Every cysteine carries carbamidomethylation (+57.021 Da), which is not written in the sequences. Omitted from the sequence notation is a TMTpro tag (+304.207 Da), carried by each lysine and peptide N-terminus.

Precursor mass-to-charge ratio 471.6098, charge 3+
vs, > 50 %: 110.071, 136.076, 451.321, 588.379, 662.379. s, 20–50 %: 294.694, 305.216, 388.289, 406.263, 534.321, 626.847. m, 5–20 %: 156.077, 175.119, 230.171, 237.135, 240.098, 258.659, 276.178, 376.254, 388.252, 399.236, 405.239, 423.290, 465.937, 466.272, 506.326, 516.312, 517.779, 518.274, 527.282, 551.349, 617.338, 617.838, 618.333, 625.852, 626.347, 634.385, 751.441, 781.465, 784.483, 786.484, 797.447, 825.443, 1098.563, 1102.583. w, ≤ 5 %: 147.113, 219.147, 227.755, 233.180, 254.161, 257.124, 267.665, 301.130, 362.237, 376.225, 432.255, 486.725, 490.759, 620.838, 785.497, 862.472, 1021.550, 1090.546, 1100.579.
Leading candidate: GQTAYHK [90%]
Mods: only the fixed ones | Cleavages seen: 4 of 6 | Source protein: Zinc finger MYM-type protein 6 (ZMYM6, O95789) | Order not fixed by the main ion series: Q2-A4
Annotation: {"Imm-H": 110.07, "y1": 451.32, "Imm-Y": 136.08, "b4": 662.38, "y2": 588.38, "y2^2": 294.69, "intact tag": 305.22, "b5": 825.44, "a4": 634.39, "y3": 751.44, "a5": 797.45, "prec-NH3^3 13C": 466.27, "y6-NH3^2": 517.78, "prec-NH3^3": 465.94, "y3^2": 376.23, "b1": 362.24, "int YH": 301.13}

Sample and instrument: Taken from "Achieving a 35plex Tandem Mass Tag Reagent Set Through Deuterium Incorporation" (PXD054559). Sample species: Homo sapiens. Conditions of this sample: material: cells. The peptides result from digestion with trypsin. Which fragmentation method? HCD.